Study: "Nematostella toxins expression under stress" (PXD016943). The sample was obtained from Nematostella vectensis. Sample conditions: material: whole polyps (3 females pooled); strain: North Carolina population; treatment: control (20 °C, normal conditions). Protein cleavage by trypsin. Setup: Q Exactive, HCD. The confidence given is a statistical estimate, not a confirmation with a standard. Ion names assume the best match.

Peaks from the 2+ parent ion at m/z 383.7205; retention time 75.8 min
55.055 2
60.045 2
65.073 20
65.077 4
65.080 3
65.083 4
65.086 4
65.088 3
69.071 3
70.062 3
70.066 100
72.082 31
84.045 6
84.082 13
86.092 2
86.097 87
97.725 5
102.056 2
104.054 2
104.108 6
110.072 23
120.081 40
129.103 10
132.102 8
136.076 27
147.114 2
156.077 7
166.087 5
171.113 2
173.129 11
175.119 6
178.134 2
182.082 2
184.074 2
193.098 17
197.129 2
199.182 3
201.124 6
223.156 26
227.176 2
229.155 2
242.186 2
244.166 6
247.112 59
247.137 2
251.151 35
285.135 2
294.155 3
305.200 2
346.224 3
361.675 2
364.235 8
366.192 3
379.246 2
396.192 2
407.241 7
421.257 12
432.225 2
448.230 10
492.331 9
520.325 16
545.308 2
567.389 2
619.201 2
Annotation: 247.112 y2 | 251.151 b2 | 364.235 b3 | 421.257 b4 | 520.325 b5 | 346.224 b3-H2O | 223.156 a2 | 492.331 a5 | 171.113 internal IG | 197.129 internal VP | 199.182 internal II-CO | 227.176 internal II | 70.066 imm. P | 72.082 imm. V | 86.097 imm. L/I | 104.054 imm. M | 110.072 imm. H
Assignment: HIIGVPM
Assignment confidence: 0.70
Lower-ranked matches: -
Measured neutral mass: 765.426 Da